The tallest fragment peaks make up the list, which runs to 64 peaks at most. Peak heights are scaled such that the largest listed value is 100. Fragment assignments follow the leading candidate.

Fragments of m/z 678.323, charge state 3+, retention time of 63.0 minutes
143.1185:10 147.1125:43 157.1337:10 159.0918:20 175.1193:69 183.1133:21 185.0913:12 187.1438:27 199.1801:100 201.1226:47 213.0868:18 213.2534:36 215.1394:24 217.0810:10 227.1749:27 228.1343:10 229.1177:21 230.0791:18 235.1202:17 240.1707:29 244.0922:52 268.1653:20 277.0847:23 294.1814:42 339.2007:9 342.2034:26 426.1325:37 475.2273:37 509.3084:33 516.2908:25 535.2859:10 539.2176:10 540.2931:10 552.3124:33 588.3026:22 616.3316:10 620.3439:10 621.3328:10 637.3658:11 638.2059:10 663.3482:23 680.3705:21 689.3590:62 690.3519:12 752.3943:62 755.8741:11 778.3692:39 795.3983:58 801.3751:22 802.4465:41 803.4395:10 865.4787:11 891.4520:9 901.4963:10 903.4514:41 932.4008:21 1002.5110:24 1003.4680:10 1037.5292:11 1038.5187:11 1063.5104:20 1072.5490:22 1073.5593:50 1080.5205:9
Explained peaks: 199.1801 -> a2 | 795.3983 -> y6 | 244.0922 -> internal-AGD | 147.1125 -> y1 | 294.1814 -> y2 | 778.3692 -> y6-NH3 | 426.1325 -> internal-DYM[+15.9949] | 552.3124 -> y4 | 227.1749 -> b2 | 342.2034 -> b3 | 663.3482 -> y5-NH3 | 588.3026 -> b5-CH4SO | 680.3705 -> y5 | 1063.5104 -> y9-NH3 | 539.2176 -> internal-IDYM[+15.9949] | 535.2859 -> y4-NH3 | 891.4520 -> y7-NH3 | 1080.5205 -> y9
Best candidate: LIDYM[+15.9949]ETAGDIDQSK[+43.0058]FK (confidence 0.90)
Calculated mass: 2031.9459 Da; Matched intensity: 36%; Bonds covered: 8 of 16; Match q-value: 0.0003; From protein: Transcobalamin-like C-terminal domain-containing protein (DPMN_089122, A0A9D4KVD0); Protein positions: 61-77; Taxon: Dreissena polymorpha; Observed mass: 2031.947 Da

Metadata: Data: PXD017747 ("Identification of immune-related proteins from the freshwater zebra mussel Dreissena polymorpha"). The sample was sourced from Dreissena polymorpha. Peptides were produced with trypsin as the protease. Which instrument? Q Exactive HF.